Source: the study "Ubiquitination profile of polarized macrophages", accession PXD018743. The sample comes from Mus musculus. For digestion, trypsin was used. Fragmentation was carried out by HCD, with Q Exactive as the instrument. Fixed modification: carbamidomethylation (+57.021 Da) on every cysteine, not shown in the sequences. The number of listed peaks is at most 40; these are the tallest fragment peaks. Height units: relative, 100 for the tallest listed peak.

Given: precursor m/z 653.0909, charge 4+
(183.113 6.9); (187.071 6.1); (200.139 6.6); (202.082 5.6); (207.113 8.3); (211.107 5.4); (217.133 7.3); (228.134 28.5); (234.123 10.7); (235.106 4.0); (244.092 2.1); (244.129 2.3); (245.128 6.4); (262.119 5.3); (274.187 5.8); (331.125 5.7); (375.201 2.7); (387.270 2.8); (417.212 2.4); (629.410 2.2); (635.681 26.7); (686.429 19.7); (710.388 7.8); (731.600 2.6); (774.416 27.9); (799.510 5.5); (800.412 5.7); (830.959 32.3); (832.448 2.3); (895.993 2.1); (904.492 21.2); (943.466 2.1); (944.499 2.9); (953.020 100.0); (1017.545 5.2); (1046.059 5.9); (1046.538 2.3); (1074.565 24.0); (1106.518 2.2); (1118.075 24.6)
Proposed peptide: INFSGGEPFLQDRGEYLGK[GG]LVR (99%)
Calculated mass: 2608.3398 Da
Bonds covered: 15 of 21
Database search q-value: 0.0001
From protein: S-adenosylmethionine-dependent nucleotide dehydratase RSAD2 (Rsad2, Q8CBB9)
Neutral mass: 2608.334 Da
Residues whose order the peaks leave open: I1-N2, D12-Y16, V21-R22
Fragment ions:
953.02  y15++
830.96  y13++
228.13  b2+
774.42  y12++
635.68  y15+++
1118.08  y19++
1074.57  y18++
904.49  y14++
686.43  y5+
234.12  internal NF-CO
207.11  internal FS-CO
710.39  y11++
217.13  internal PF-CO
200.14  a2+
245.13  internal PF
187.07  internal GE
1046.06  y17++
274.19  y2+
331.13  internal SGGE
202.08  internal SGG
799.51  y6+
211.11  b2-NH3+
262.12  internal NF
1017.55  y16++
235.11  internal FS
944.50  y15-NH3++
387.27  y3+
375.20  b3+
629.41  y4+
244.09  internal QD